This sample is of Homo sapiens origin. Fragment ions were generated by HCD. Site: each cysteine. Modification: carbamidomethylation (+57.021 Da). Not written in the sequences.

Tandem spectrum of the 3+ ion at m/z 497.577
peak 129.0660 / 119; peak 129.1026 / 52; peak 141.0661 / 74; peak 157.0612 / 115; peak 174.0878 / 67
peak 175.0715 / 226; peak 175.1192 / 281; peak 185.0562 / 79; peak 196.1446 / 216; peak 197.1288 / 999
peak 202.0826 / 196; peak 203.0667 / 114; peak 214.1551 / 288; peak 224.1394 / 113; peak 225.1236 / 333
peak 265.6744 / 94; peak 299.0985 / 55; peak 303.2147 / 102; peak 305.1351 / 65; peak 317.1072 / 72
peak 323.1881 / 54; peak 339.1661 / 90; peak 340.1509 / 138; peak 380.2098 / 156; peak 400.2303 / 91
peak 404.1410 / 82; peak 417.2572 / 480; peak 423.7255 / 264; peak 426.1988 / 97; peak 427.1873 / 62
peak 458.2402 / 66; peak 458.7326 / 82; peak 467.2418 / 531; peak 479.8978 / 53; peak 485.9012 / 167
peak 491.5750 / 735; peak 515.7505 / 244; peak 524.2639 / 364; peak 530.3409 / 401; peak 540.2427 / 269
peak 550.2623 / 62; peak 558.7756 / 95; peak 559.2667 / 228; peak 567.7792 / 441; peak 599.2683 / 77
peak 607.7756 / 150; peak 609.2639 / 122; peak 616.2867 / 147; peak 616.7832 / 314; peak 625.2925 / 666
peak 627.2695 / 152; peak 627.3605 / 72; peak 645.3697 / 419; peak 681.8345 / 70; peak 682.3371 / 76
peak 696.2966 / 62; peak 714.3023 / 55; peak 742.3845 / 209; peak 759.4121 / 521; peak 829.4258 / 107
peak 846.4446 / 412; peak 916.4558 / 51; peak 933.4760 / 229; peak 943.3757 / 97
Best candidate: QLDSNSSNDINKR (99%)
Modifications: none
Chemical formula: C58H99N21O25
Monoisotopic mass: 1489.7121 Da
Intensity explained: 82%
Cleavages seen: 12 of 12
Taxon: Homo sapiens
Peak assignments:
peak 129.0660 / 119 = ?; peak 129.1026 / 52 = ?; peak 141.0661 / 74 = ?; peak 157.0612 / 115 = internal SS-H2O; peak 174.0878 / 67 = internal SN-CO
peak 175.0715 / 226 = internal SS; peak 175.1192 / 281 = y1; peak 185.0562 / 79 = internal DS-H2O; peak 196.1446 / 216 = ?; peak 197.1288 / 999 = ?
peak 202.0826 / 196 = internal SN; peak 203.0667 / 114 = internal DS; peak 214.1551 / 288 = a2; peak 224.1394 / 113 = b2-H2O; peak 225.1236 / 333 = b2-NH3
peak 265.6744 / 94 = y4²⁺; peak 299.0985 / 55 = internal DSN-H2O; peak 303.2147 / 102 = y2; peak 305.1351 / 65 = ?; peak 317.1072 / 72 = internal DSN
peak 323.1881 / 54 = y5²⁺; peak 339.1661 / 90 = b3-H2O; peak 340.1509 / 138 = b3-NH3; peak 380.2098 / 156 = y6²⁺; peak 400.2303 / 91 = y3-NH3
peak 404.1410 / 82 = internal DSNS; peak 417.2572 / 480 = y3; peak 423.7255 / 264 = y7²⁺; peak 426.1988 / 97 = b4-H2O; peak 427.1873 / 62 = b4-NH3
peak 458.2402 / 66 = y8-H2O²⁺; peak 458.7326 / 82 = y8-NH3²⁺; peak 467.2418 / 531 = y8²⁺; peak 479.8978 / 53 = ?; peak 485.9012 / 167 = ?
peak 491.5750 / 735 = parent-H2O³⁺; peak 515.7505 / 244 = y9-NH3²⁺; peak 524.2639 / 364 = y9²⁺; peak 530.3409 / 401 = y4; peak 540.2427 / 269 = b5-H2O
peak 550.2623 / 62 = ?; peak 558.7756 / 95 = y10-H2O²⁺; peak 559.2667 / 228 = y10-NH3²⁺; peak 567.7792 / 441 = y10²⁺; peak 599.2683 / 77 = ?
peak 607.7756 / 150 = ?; peak 609.2639 / 122 = ?; peak 616.2867 / 147 = y11-H2O²⁺; peak 616.7832 / 314 = y11-NH3²⁺; peak 625.2925 / 666 = y11²⁺
peak 627.2695 / 152 = b6-H2O; peak 627.3605 / 72 = y5-H2O; peak 645.3697 / 419 = y5; peak 681.8345 / 70 = y12²⁺; peak 682.3371 / 76 = y12²⁺ iso1
peak 696.2966 / 62 = ?; peak 714.3023 / 55 = b7-H2O; peak 742.3845 / 209 = y6-NH3; peak 759.4121 / 521 = y6; peak 829.4258 / 107 = ?
peak 846.4446 / 412 = y7; peak 916.4558 / 51 = y8-NH3; peak 933.4760 / 229 = y8; peak 943.3757 / 97 = b9-H2O